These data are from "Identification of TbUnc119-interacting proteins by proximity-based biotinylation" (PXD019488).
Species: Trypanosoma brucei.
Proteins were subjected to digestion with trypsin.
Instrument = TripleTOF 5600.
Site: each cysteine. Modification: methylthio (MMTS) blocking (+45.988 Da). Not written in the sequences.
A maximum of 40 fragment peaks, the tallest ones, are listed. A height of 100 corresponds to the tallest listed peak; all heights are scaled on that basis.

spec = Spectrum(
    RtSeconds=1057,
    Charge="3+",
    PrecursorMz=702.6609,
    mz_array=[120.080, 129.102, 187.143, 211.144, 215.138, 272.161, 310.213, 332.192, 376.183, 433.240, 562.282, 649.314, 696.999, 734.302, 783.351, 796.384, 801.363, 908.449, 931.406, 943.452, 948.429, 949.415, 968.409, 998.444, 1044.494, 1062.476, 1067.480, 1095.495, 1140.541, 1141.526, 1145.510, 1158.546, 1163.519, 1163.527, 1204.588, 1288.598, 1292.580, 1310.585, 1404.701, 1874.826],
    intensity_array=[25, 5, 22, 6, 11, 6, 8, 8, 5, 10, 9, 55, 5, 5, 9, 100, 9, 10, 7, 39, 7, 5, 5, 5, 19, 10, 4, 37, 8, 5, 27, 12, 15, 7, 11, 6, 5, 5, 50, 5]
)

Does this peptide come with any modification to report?
None to report.

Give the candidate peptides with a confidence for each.
TIGVEDDAFNTFFSETGAGK - 0.99

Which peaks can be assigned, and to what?
120.080 → immonium F
129.102 → y1-H2O
187.143 → a2
215.138 → b2
272.161 → b3
332.192 → y4
433.240 → y5
562.282 → y6
649.314 → y7
783.351 → b8-H2O
796.384 → y8
801.363 → b8
943.452 → y9
948.429 → b9
1044.494 → y10
1062.476 → b10
1140.541 → y11-H2O
1141.526 → y11-NH3
1145.510 → b11-H2O
1158.546 → y11
1163.519 → b11
1288.598 → y12-NH3
1292.580 → b12-H2O
1310.585 → b12
1874.826 → y18-NH3

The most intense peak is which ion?
That peak, m/z 796.384, is y8: the last 8 residues (FSETGAGK), charge 1+.

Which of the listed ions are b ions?
b2, b3, b8, b9, b10, b11 and b12.

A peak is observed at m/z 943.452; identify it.
The peak at m/z 943.452 is y9: the last 9 residues (FFSETGAGK), charge 1+.

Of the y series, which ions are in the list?
y4, y5, y6, y7, y8, y9, y10 and y11.